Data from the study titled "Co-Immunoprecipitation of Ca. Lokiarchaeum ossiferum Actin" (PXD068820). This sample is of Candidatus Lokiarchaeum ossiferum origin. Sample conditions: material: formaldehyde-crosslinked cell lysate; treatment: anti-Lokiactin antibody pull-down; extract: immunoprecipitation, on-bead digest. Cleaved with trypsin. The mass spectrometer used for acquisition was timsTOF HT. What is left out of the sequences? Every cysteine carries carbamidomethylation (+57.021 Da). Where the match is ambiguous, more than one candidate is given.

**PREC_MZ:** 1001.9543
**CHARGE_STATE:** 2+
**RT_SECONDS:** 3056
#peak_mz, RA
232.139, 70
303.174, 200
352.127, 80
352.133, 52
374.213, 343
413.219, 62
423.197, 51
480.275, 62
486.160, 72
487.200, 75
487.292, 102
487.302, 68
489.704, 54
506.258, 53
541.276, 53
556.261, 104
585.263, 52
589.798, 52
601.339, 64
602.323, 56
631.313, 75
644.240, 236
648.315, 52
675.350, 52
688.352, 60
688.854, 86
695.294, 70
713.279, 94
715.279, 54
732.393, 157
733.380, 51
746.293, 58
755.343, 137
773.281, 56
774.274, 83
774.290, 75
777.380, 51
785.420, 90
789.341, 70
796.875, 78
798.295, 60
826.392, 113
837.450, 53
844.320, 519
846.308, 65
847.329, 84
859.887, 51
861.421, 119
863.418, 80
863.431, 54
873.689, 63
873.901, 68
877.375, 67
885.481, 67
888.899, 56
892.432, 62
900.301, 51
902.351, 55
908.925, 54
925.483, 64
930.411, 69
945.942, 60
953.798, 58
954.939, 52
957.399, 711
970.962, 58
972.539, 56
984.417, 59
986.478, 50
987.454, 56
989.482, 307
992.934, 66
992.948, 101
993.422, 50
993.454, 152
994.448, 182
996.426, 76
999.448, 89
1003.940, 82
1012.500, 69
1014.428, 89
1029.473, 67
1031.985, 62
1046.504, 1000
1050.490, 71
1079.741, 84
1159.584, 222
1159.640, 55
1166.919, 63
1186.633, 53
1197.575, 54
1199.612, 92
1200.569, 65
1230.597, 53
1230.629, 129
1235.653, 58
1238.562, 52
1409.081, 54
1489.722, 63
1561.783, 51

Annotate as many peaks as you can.
232.139 (y2 +GR) | 303.174 (y3 +A) | 374.213 (y4 +A) | 487.302 (y5 +L) | 601.339 (y6 +N) | 732.393 (y7 +M) | 861.421 (y8 +E) | 989.482 (y9 +Q) | 1046.504 (y10 +G) | 1159.584 (y11 +I) | 1230.629 (y12 +A) | 826.392 (y15++ +YEE) | 352.133 (b3 +MGY) | 644.240 (b5 +YE) | 773.281 (b6 +E) | 844.320 (b7 +A) | 957.399 (b8 +I) | 1014.428 (b9 +G) | 1029.473 (y10-NH3) | 996.426 (b9-H2O) | 992.948 (precursor-H2O++) | 993.454 (precursor-NH3++)

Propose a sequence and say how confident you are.
  MGYYEEAIGQEMNLAAGR	99%

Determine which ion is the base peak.
The annotation at m/z 1046.504 is y10, which stands for the last 10 residues (GQEMNLAAGR), charge 1+.

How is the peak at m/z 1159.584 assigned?
You are looking at y11 at m/z 1159.584, which corresponds to the last 11 residues (IGQEMNLAAGR), charge 1+.

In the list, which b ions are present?
b3, b5, b6, b7, b8 and b9.

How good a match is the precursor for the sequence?
The m/z should be 1001.9535 in theory, so the error is +0.8 ppm.